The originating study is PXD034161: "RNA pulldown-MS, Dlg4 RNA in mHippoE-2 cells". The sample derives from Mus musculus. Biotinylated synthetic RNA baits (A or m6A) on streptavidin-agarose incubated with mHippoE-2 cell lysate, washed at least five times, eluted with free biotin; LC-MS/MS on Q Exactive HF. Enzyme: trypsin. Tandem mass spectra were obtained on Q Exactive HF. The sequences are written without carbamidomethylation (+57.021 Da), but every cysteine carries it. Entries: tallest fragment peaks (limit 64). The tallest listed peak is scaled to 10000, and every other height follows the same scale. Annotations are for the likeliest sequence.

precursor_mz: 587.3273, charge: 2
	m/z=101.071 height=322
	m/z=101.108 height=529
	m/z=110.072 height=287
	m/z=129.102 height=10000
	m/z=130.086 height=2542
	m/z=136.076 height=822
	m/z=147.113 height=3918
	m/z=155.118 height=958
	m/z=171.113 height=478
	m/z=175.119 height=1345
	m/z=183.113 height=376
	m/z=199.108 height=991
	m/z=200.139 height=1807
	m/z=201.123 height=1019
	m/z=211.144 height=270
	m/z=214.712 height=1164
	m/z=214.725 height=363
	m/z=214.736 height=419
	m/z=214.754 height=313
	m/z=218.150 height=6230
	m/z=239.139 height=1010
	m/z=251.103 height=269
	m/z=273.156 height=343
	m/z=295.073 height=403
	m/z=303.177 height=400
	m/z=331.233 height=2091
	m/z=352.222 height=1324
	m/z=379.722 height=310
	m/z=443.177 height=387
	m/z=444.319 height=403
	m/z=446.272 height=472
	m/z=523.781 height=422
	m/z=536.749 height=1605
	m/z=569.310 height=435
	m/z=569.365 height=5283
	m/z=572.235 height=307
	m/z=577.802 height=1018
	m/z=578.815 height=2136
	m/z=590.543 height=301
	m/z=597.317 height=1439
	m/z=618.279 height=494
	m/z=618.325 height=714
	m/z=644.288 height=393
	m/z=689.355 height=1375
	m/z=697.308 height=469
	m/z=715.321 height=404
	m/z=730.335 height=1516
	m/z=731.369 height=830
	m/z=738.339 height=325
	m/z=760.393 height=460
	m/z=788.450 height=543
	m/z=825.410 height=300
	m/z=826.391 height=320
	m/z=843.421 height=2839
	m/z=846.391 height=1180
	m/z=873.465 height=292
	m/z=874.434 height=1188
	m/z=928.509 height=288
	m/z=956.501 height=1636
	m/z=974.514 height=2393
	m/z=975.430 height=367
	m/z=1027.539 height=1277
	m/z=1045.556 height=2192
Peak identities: 101.11 -> a1, 129.10 -> y1-H2O, 130.09 -> y1-NH3, 147.11 -> y1, 183.11 -> b2-NH3, 200.14 -> b2, 201.12 -> y2-NH3, 218.15 -> y2, 331.23 -> y3, 444.32 -> y4, 578.82 -> prec-NH3++, 730.34 -> b7, 788.45 -> y7, 825.41 -> b8-H2O, 826.39 -> b8-NH3, 843.42 -> b8, 928.51 -> a9, 956.50 -> b9, 974.51 -> y9, 1027.54 -> b10, 1045.56 -> y10
ID: KAGENETIIAK
Confidence: firm
Mods: none
Calculated mass: 1172.6401 Da
Mass error: -0.0 ppm
Cleavages seen: 7 of 10
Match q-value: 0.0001
From protein: U6 snRNA (guanine-N(2))-methyltransferase THUMPD2 (Thumpd2, Q9CZB3)
Location: 136-146
Organism: Mus musculus